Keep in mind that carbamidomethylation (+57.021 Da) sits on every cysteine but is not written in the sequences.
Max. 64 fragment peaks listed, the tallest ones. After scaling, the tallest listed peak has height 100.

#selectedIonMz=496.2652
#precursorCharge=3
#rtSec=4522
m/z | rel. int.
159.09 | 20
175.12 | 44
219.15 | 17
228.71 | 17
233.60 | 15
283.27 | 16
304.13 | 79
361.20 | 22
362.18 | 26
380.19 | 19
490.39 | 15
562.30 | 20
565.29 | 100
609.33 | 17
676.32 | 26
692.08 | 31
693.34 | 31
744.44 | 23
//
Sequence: ELHLSLTQGFWR
Match confidence: 90%
Other contenders: n/a
Mods: none
Chemical formula: C69H103N19O18
Calculated monoisotopic mass: 1485.7728 Da
Precursor error: +0.6 ppm
Explained intensity: 57%
Source protein: Phosphatidylinositol glycan anchor biosynthesis class T (PIGT, F1N4W0)
Protein positions: 84-95
Taxon: Bos taurus
Stretches of unproven order: E1-H3, L4-T7, G9-F10
Fragment annotation:
ion	m/z
y4	565.29
y1	175.12
y5	693.34
b3-18	362.18
y5-17	676.32
y2	361.20
b5-18	562.30
imm. W	159.09
b3	380.19

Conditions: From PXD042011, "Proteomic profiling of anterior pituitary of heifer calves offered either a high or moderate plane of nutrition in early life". The origin of the sample is Bos taurus. Sample conditions: material: anterior pituitary; time: 21 weeks of age. Cleaved with trypsin. For these measurements the instrument was Q Exactive HF and fragmentation was done by HCD.